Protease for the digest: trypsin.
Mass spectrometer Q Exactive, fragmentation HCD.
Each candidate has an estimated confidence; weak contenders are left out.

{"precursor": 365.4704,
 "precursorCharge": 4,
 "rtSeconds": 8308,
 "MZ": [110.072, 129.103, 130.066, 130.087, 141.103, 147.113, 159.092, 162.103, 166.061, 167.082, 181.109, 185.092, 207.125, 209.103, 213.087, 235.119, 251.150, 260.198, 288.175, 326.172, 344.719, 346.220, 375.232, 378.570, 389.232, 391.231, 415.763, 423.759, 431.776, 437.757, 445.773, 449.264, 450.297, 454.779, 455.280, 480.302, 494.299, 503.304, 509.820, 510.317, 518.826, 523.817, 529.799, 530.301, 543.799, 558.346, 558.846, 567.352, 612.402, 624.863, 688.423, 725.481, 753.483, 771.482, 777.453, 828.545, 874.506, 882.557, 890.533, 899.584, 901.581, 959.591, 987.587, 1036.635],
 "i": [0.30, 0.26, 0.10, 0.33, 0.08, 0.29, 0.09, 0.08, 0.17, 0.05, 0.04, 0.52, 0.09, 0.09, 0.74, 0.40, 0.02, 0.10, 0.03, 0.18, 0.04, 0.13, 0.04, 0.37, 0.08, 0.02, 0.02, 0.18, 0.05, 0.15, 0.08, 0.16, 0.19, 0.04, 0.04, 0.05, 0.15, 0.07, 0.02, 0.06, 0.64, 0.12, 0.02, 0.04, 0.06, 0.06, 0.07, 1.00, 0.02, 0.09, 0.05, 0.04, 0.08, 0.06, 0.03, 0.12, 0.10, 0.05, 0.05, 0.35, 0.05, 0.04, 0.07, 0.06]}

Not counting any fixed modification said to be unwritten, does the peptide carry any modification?
No, there is none to report.

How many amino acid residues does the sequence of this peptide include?
The peptide is 12 residues long.

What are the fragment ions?
147.113 [y1 +K], 260.198 [y2 +L], 828.545 [y6], 899.584 [y7 +A], 450.297 [y7^2+], 1036.635 [y8 +H], 518.826 [y8^2+], 346.220 [y8^3+], 567.352 [y9^2+ +P], 378.570 [y9^3+], 624.863 [y10^2+ +D], 449.264 [y11^3+ +P], 326.172 [b3 +IPD], 129.103 [y1-18], 130.087 [y1-17], 882.557 [y7-17], 510.317 [y8-17^2+], 181.109 [internal HA-28], 185.092 [internal PD-28], 207.125 [internal PH-28], 209.103 [internal HA], 213.087 [internal PD], 235.119 [internal PH], 688.423 [internal PHALRL], 110.072 [immonium H], 159.092 [immonium W]

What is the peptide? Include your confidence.
- IPDPHALRLWLK (prob. 99%)

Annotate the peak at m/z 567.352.
mz=567.352; ion=y9^2+; description=the last 9 residues (PHALRLWLK), charge 2+